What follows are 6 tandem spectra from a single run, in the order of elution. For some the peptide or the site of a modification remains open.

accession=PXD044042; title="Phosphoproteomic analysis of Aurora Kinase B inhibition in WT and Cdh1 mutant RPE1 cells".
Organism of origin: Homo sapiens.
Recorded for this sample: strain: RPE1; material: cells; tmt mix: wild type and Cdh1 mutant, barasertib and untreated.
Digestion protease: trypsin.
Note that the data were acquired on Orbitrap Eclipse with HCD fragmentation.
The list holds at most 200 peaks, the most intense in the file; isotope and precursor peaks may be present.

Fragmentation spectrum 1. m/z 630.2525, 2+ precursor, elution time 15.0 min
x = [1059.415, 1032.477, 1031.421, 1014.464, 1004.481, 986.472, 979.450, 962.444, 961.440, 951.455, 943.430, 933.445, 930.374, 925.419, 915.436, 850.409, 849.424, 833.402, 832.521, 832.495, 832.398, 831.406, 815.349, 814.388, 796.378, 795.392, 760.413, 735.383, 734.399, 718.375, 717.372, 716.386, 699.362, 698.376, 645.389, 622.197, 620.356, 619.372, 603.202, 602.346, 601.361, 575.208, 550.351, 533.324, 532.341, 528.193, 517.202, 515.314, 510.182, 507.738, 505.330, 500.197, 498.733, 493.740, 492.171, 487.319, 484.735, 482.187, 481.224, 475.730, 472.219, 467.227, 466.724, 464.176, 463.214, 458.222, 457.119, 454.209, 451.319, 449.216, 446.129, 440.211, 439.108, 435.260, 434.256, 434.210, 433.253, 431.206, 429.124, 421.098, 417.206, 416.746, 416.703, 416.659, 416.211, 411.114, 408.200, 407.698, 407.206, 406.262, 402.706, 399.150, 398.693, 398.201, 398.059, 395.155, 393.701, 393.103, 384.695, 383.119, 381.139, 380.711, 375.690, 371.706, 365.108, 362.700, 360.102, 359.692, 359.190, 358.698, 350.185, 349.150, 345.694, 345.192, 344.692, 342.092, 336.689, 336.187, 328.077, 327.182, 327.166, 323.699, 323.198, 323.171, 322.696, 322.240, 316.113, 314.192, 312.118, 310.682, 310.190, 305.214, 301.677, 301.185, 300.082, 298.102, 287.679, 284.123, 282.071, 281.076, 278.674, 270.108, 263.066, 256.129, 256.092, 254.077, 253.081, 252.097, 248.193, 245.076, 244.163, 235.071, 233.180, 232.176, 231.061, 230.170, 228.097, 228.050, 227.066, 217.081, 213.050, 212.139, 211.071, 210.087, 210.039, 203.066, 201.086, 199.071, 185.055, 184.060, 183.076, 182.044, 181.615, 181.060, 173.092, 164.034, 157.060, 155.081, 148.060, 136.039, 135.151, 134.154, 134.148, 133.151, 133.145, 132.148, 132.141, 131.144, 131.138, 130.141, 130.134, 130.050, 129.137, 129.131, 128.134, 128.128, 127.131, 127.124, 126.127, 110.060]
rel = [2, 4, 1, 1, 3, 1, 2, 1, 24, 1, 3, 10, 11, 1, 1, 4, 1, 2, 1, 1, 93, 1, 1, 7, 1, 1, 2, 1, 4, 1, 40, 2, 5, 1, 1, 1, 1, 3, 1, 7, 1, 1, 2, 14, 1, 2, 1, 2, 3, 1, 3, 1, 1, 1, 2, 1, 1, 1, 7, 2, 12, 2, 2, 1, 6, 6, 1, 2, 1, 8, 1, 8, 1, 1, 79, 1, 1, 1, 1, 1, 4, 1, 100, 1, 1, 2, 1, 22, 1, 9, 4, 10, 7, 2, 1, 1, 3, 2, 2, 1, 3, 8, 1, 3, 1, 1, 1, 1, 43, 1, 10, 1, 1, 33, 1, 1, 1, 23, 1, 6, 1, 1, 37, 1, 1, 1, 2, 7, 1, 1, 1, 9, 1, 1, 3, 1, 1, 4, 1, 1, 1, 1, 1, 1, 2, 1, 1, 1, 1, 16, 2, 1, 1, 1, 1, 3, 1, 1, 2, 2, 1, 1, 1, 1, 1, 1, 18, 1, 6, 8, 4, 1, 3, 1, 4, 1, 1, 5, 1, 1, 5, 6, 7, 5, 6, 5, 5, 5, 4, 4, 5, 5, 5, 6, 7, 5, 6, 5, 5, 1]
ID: unknown
Measured neutral mass: 1258.490 Da

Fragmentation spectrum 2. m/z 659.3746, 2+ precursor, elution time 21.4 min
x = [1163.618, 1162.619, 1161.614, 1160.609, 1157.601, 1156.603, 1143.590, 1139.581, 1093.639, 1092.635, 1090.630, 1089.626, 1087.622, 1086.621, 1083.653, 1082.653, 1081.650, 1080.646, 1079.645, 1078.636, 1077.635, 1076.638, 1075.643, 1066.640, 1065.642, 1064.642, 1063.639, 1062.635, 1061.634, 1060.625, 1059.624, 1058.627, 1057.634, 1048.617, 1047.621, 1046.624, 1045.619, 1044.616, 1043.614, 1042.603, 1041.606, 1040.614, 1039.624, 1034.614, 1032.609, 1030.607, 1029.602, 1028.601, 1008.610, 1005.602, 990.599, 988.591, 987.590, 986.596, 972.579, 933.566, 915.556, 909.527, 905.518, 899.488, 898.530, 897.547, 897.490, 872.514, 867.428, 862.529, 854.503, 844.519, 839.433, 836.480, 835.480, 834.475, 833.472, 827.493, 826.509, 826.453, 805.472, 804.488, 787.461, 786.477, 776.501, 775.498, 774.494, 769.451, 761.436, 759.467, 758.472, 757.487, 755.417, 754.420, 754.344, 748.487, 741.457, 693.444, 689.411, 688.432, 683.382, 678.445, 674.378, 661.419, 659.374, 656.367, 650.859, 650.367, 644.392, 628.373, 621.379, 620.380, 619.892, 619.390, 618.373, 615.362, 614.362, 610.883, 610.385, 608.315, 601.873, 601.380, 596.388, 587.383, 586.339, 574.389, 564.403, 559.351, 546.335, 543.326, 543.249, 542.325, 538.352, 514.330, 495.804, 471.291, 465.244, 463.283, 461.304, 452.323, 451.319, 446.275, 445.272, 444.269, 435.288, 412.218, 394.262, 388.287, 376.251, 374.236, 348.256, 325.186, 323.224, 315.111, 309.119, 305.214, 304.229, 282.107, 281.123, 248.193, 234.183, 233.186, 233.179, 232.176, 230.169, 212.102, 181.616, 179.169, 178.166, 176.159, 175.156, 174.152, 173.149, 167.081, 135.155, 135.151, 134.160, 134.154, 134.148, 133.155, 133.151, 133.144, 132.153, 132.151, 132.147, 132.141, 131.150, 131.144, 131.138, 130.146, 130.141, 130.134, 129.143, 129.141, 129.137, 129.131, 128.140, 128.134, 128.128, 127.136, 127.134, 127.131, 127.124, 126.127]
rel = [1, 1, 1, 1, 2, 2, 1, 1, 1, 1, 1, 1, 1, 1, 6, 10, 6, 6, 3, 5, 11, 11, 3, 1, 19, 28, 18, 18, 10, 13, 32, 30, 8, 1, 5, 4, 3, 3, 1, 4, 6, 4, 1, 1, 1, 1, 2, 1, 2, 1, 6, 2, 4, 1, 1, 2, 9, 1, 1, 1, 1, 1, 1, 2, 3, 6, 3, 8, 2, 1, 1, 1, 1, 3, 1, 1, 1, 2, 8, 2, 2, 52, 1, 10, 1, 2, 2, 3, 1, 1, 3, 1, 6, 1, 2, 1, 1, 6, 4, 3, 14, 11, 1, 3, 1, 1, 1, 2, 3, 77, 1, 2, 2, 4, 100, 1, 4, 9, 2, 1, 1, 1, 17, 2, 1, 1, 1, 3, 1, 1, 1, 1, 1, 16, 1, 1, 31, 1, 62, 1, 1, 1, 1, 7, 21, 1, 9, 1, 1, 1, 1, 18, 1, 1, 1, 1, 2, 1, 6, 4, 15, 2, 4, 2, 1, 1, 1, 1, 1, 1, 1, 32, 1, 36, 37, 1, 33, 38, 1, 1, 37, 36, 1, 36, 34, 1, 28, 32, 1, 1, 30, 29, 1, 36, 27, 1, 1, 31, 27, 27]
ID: no confident match
Measured neutral mass: 1316.735 Da

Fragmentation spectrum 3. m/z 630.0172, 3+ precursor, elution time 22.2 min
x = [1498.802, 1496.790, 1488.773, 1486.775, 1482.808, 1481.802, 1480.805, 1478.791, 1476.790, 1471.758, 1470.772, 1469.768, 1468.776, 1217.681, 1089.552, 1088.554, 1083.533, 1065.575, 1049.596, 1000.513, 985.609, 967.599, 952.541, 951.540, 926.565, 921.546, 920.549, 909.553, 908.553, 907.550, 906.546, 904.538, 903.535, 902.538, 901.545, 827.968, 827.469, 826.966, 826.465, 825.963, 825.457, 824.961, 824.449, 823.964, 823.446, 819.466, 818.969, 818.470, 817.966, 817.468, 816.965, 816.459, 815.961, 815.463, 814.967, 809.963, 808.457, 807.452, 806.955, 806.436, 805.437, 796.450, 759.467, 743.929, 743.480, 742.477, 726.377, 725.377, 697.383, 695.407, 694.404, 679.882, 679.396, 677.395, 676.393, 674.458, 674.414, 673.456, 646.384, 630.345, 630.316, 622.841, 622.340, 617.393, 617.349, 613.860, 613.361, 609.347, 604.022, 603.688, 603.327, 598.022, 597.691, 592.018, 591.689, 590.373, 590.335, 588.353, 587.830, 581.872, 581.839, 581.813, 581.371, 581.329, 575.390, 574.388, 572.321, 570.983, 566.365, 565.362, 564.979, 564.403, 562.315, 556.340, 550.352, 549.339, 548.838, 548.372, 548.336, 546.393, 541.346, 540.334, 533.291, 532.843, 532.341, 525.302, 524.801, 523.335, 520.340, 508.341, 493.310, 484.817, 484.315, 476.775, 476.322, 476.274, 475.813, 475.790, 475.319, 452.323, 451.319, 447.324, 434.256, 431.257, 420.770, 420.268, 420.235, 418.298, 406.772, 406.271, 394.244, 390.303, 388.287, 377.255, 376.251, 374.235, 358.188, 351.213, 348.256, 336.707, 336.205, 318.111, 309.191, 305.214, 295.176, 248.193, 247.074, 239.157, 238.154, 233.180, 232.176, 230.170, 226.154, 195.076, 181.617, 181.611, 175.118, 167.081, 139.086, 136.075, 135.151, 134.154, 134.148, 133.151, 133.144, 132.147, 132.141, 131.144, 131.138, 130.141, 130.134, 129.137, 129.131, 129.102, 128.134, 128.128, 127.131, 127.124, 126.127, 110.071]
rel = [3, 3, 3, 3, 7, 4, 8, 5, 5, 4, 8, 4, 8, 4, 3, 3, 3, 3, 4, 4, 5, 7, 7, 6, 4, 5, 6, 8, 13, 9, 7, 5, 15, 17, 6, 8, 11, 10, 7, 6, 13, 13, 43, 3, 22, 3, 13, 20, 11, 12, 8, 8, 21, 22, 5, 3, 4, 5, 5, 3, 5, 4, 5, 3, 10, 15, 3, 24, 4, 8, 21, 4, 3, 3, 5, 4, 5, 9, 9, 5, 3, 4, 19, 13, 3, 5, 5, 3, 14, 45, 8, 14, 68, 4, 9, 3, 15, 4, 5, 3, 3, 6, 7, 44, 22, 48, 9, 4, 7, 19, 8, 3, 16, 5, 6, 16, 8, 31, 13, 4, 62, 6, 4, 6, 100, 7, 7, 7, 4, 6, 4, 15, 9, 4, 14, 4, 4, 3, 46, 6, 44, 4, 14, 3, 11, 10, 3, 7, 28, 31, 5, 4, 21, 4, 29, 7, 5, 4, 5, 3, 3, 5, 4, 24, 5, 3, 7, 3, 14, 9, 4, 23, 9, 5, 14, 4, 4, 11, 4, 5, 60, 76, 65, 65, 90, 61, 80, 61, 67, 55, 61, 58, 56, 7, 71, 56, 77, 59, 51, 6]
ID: no peptide assigned
Measured neutral mass: 1887.030 Da

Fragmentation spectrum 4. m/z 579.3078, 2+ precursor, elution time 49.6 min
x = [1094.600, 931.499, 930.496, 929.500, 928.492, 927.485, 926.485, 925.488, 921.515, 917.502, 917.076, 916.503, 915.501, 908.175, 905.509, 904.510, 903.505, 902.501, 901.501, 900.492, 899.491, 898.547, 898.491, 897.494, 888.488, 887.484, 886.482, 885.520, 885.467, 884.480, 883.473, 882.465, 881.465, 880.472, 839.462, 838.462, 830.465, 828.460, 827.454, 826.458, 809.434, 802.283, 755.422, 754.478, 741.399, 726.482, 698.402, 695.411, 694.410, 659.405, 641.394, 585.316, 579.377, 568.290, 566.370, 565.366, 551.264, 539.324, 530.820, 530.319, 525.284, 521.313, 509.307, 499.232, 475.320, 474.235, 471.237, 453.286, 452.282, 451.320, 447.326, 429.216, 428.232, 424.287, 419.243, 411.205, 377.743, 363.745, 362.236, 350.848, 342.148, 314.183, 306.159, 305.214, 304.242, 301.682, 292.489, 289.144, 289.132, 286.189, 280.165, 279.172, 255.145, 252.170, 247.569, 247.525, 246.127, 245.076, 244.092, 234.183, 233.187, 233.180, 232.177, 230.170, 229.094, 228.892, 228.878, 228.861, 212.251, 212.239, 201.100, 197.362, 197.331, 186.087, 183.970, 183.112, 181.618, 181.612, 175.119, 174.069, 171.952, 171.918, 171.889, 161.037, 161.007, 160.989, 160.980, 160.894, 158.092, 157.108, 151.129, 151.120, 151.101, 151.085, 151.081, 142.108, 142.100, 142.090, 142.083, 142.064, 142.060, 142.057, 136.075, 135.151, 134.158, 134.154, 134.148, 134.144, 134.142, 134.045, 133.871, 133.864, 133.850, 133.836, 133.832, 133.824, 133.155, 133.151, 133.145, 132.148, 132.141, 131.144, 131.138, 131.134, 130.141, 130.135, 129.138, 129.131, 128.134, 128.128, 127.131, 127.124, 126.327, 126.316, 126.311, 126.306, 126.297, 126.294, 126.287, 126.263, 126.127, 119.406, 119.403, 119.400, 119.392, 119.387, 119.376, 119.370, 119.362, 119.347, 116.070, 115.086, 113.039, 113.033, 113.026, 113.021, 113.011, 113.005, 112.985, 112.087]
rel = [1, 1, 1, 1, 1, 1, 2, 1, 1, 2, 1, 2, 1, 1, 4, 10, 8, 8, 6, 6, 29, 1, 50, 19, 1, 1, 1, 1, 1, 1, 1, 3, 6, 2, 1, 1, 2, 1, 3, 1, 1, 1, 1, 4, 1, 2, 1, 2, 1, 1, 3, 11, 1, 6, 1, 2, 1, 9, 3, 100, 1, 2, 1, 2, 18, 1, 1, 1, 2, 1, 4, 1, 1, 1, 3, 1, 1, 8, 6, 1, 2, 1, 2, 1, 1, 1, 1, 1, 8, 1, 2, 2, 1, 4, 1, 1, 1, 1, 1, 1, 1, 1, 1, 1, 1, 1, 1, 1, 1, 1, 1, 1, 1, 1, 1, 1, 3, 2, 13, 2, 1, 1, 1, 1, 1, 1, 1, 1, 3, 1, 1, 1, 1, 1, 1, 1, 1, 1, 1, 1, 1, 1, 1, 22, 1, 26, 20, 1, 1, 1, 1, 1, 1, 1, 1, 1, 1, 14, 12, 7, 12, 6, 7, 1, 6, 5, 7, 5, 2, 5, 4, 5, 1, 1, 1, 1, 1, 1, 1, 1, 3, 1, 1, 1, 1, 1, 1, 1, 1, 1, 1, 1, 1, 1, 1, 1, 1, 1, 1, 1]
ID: [TMTpro]-GIPS[Phospho]IMR
P(correct): 80%
Next best: something else 20%
Measured neutral mass: 1156.601 Da
Fragment matches:
y(1): 175.119
y(2): 306.159
y(3): 419.243
y(5)^2+: 342.148
b(1): 362.236
b(2): 475.320
y(1)-H2O: 157.108
y(1)-NH3: 158.092
y(2)-NH3: 289.132
y(5)-H3PO4: 585.316
y(6)-H3PO4: 698.402
b(4)-H3PO4: 641.394
b(5)-H3PO4: 754.478
b(6)-H3PO4: 885.520
a(2): 447.326
prec-H3PO4^2+: 530.319
immonium R-NH3: 112.087
tag ion: 305.214
tag reporter: 126.127
tag reporter: 127.124
tag reporter: 127.131
tag reporter: 128.128
tag reporter: 128.134
tag reporter: 129.131
tag reporter: 129.138
tag reporter: 130.135
tag reporter: 130.141
tag reporter: 131.134
tag reporter: 131.138
tag reporter: 131.144
tag reporter: 132.141
tag reporter: 132.148
tag reporter: 133.145
tag reporter: 133.151
tag reporter: 133.155
tag reporter: 134.142
tag reporter: 134.144
tag reporter: 134.148
tag reporter: 134.154
tag reporter: 134.158
tag reporter: 135.151
prec-H3PO4^2+ isotope: 530.820

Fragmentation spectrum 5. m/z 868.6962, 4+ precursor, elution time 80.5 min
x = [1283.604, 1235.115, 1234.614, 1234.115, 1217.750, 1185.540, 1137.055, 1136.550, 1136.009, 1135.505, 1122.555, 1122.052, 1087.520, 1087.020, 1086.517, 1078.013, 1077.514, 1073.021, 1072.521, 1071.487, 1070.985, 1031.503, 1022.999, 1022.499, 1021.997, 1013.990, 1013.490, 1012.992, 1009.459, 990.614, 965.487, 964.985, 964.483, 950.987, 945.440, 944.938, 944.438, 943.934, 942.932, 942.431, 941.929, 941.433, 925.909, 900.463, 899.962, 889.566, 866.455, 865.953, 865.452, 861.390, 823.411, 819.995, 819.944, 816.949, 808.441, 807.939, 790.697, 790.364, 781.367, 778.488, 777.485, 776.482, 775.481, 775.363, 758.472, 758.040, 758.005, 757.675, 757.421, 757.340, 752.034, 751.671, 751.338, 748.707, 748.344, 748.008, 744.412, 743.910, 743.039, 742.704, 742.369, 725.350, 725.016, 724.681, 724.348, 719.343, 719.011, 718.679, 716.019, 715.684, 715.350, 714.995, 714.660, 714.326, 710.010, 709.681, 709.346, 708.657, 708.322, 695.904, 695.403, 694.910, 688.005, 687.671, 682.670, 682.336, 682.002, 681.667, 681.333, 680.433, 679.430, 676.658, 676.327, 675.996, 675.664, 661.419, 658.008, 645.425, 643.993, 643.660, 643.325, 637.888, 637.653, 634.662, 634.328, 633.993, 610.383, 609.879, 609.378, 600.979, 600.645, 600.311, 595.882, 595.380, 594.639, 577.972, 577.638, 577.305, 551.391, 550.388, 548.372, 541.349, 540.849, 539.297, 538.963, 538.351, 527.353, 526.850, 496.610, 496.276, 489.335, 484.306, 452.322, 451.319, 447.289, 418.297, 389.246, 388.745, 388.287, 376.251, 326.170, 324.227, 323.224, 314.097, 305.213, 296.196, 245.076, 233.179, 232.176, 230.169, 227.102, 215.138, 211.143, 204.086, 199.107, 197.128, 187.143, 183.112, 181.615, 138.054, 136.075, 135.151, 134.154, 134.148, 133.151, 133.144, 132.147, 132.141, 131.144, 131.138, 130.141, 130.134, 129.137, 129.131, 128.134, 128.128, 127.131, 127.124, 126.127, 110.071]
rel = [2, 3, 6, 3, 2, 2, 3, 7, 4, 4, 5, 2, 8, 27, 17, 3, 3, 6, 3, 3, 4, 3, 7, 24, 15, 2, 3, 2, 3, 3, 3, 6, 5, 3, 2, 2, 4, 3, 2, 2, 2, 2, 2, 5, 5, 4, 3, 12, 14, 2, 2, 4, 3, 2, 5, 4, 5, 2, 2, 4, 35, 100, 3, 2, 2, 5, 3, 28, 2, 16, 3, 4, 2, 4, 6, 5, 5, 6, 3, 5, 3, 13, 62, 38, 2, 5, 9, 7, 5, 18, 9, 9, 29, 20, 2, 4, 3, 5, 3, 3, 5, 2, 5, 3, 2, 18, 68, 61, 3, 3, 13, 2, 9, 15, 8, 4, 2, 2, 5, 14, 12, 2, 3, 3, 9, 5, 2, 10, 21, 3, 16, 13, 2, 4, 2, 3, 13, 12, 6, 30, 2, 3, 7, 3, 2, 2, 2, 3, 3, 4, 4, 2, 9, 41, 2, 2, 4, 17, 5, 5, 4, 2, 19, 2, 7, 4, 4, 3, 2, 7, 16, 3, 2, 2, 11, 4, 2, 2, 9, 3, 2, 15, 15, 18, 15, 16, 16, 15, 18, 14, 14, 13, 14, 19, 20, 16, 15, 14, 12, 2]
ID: unidentified
Measured neutral mass: 3470.756 Da

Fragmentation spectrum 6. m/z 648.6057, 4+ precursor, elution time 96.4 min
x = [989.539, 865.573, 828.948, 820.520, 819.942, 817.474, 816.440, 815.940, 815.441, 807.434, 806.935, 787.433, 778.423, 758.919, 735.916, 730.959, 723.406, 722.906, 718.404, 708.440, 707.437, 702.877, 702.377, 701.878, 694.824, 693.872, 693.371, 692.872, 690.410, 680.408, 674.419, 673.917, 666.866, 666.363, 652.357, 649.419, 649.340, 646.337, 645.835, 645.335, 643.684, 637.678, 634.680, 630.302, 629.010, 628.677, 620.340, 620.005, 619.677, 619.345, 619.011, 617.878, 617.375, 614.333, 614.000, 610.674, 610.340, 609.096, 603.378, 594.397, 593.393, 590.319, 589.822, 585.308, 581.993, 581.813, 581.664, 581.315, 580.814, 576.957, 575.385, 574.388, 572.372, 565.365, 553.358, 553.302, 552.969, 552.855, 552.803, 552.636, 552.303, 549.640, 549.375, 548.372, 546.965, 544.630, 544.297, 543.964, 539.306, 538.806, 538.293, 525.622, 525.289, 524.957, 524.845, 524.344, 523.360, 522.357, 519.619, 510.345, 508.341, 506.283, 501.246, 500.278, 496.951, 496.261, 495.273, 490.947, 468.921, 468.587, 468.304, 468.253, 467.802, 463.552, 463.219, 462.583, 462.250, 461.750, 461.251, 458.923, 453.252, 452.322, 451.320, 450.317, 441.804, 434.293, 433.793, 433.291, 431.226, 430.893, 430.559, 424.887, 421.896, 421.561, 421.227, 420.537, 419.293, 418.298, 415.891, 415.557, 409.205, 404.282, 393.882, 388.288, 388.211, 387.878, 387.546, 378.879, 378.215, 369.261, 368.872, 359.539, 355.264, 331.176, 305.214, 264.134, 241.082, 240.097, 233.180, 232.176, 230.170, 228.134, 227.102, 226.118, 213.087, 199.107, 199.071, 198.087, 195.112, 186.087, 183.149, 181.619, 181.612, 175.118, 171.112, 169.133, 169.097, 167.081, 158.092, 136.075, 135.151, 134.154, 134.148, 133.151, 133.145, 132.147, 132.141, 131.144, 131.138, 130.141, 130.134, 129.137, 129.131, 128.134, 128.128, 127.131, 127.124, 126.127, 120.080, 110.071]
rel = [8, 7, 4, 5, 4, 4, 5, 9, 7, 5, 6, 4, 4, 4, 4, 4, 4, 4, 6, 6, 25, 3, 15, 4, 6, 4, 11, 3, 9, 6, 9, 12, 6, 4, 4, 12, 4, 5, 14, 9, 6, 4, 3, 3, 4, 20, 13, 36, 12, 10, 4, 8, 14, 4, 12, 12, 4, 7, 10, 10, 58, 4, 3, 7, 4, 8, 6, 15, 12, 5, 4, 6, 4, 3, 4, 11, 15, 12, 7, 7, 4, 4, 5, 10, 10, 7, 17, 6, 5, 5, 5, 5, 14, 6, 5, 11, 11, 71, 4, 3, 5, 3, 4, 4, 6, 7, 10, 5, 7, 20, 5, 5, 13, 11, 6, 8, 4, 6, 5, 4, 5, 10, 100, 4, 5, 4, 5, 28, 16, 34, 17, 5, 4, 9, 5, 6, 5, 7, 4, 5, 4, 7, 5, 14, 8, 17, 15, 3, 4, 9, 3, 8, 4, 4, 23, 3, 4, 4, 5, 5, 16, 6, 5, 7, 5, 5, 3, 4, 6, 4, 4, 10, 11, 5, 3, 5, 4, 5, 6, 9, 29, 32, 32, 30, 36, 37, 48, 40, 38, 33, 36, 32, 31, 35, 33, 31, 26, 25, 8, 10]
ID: unidentified
Measured neutral mass: 2590.394 Da